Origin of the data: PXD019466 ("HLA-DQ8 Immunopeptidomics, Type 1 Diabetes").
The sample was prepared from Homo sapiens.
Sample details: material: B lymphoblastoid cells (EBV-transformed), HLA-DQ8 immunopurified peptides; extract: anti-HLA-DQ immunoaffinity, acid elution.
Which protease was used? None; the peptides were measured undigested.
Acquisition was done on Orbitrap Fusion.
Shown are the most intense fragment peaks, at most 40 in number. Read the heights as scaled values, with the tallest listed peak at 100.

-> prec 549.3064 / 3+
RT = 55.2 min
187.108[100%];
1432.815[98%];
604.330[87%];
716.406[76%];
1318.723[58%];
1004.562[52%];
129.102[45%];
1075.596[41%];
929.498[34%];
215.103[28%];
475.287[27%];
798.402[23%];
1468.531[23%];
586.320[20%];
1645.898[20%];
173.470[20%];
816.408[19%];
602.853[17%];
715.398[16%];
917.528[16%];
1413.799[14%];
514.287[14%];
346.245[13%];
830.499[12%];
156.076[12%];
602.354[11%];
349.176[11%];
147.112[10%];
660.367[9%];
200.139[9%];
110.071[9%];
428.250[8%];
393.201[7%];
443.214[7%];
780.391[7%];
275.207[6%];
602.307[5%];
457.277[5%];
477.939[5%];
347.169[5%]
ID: DVLDKASSLIEEAKK (very strong)
Modified residues: none | Elemental formula: C71H124N18O26 | Calculated monoisotopic mass: 1644.8934 Da | Precursor mass error: +2.4 ppm | Cleavages seen: 13 of 14 | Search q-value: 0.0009 | From protein: Talin-1 (TLN1, Q9Y490) | Protein's organism: Homo sapiens | Neutral mass: 1644.897 Da | Order taken from the database: D1-V2
Peaks accounted for:
m/z 187.11: a2
m/z 604.33: y5
m/z 716.41: y13 2+
m/z 1318.72: y12
m/z 1004.56: y9
m/z 129.10: y1-H2O
m/z 1075.60: y10
m/z 929.50: b9
m/z 215.10: b2
m/z 475.29: y4
m/z 798.40: b8-H2O
m/z 586.32: b11 2+
m/z 1645.90: precursor
m/z 816.41: b8
m/z 917.53: y8
m/z 1413.80: y13-H2O
m/z 346.25: y3
m/z 830.50: y7
m/z 602.35: y11 2+
m/z 147.11: y1
m/z 200.14: int(KA)
m/z 428.25: int(LDKA)
m/z 443.21: b4
m/z 275.21: y2
m/z 457.28: y4-H2O
m/z 477.94: y13 3+